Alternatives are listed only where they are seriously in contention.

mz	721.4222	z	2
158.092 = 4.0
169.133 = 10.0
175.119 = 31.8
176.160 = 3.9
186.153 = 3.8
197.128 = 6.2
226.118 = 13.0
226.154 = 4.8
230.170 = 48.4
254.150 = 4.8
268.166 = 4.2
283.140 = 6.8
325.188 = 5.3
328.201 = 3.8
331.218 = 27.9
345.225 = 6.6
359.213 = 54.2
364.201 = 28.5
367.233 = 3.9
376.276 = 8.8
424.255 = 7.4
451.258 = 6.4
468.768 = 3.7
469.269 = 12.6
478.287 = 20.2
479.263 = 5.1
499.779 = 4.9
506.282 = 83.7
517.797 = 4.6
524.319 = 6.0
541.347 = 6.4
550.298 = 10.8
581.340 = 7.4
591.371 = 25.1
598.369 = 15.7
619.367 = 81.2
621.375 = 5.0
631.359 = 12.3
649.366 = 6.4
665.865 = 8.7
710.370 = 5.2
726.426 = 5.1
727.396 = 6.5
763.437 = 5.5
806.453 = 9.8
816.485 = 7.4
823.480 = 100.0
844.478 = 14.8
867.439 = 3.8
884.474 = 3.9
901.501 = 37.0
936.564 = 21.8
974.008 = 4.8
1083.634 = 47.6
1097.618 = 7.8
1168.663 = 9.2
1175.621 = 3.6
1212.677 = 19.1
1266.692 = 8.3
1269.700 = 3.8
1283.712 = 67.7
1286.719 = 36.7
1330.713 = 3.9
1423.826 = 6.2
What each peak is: 823.48 is y8; 506.28 is b2; 619.37 is b3; 359.21 is b1; 230.17 is cleaved tag; 1083.63 is y10; 901.50 is b6; 175.12 is y1; 331.22 is a1; 591.37 is a3; 936.56 is y9; 478.29 is a2; 598.37 is y6; 844.48 is b5; 226.12 is internal-PQ; 550.30 is internal-PQGPVA; 169.13 is internal-PV-CO; 806.45 is y8-NH3; 1168.66 is b9; 1097.62 is b8; 581.34 is y6-NH3; 816.49 is a5; 283.14 is internal-PQG; 345.23 is y3; 541.35 is y5; 197.13 is internal-PV; 524.32 is y5-NH3; 325.19 is internal-GPVA; 726.43 is y7; 479.26 is internal-PQGPV; 254.15 is internal-GPV; 268.17 is internal-PVA; 158.09 is y1-NH3; 884.47 is b6-NH3; 367.23 is internal-PVAV; 328.20 is y3-NH3
Top hit: [TMT6plex]-EFLPQGPVAVR (0.99)
Molecular formula: C64[13C]4H109N16[15N]O17
Calculated monoisotopic mass: 1440.8292 Da
Precursor mass error: +0.5 ppm
Intensity explained: 72%
Bonds covered: 9 of 10
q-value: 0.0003
Source protein: AU RNA binding methylglutaconyl-CoA hydratase (AUH, A0A8C0QA87)
Position in protein: 249-259
Species: Canis lupus
Neutral mass: 1440.830 Da
Order taken from the database: P7-V8

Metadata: Sample organism: Canis lupus familiaris. Sample details: strain: MDCK-II. Cleavage enzyme: trypsin. Tandem mass spectra were obtained on Orbitrap Fusion Lumos.